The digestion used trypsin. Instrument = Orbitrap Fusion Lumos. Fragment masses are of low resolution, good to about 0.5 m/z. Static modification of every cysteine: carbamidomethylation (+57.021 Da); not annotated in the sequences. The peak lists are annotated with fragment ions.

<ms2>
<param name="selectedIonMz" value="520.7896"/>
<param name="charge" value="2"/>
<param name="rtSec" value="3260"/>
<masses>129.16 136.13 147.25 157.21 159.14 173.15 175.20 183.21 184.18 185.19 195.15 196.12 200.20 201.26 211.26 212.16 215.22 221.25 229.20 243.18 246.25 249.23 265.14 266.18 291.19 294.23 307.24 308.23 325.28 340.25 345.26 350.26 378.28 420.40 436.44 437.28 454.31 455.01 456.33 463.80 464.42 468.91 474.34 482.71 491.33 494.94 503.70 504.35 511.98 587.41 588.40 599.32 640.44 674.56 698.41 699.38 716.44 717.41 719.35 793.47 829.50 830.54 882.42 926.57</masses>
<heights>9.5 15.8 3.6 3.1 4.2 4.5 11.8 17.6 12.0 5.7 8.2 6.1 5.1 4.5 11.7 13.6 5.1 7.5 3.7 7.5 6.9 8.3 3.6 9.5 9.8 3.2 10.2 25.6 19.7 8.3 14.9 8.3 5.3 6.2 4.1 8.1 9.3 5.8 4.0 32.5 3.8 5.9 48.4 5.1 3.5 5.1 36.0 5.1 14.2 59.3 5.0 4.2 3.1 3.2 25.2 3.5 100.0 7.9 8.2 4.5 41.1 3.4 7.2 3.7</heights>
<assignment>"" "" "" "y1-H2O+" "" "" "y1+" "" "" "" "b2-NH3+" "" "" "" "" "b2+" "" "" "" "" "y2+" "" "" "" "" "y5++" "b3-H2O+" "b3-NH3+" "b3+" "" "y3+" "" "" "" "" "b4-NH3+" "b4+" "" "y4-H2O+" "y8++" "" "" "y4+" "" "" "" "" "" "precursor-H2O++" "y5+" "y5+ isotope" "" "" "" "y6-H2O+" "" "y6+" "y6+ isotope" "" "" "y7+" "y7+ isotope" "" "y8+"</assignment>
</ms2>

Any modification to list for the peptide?
None.

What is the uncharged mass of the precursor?
It comes to 1039.565 Da, via (m/z − 1.00728) × 2.

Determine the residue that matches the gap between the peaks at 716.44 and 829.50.
The gap equals 113.06 and corresponds to leucine or isoleucine (L/I), which has a residue mass of 113.08.

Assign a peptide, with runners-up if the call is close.
NPLEIEVAR (confidence 0.99)

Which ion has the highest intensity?
m/z: 716.44 | Ion: y6+ | Description: the last 6 residues (EIEVAR), charge 1+

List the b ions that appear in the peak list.
b2, b3 and b4.

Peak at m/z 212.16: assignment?
The identity of the m/z 212.16 peak is b2+: the first 2 residues (NP), charge 1+.

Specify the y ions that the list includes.
y1, y2, y3, y4, y5, y6, y7 and y8.